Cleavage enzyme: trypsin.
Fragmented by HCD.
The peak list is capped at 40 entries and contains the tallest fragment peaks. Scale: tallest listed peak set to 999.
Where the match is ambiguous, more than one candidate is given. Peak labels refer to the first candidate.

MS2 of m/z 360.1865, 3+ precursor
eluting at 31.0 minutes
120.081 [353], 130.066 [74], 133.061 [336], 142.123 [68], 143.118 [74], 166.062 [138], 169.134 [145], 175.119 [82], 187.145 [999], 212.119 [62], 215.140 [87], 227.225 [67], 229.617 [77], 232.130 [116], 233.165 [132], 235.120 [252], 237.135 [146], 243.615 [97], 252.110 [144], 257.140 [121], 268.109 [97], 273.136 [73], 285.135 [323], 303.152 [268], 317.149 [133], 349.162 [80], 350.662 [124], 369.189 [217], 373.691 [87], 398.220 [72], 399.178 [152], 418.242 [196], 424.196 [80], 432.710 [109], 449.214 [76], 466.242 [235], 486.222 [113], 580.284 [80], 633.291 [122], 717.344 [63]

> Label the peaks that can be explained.
y1: 133.06
y2: 232.13
y3: 369.19
y4: 466.24
y5: 580.28
y6: 717.34
y7²⁺: 432.71
b2: 215.14
y4-NH3: 449.21
y6-NH3²⁺: 350.66
y7-NH3²⁺: 424.20
a2: 187.15
PH internal: 235.12
HV internal: 237.14
HN internal: 252.11
FH-CO internal: 257.14
FH internal: 285.14
HNP internal: 349.16
LFH internal: 398.22
FHN internal: 399.18
HNPH internal: 486.22
immonium F: 120.08

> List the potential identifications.
TLFHNPHVN
Probability correct: 99%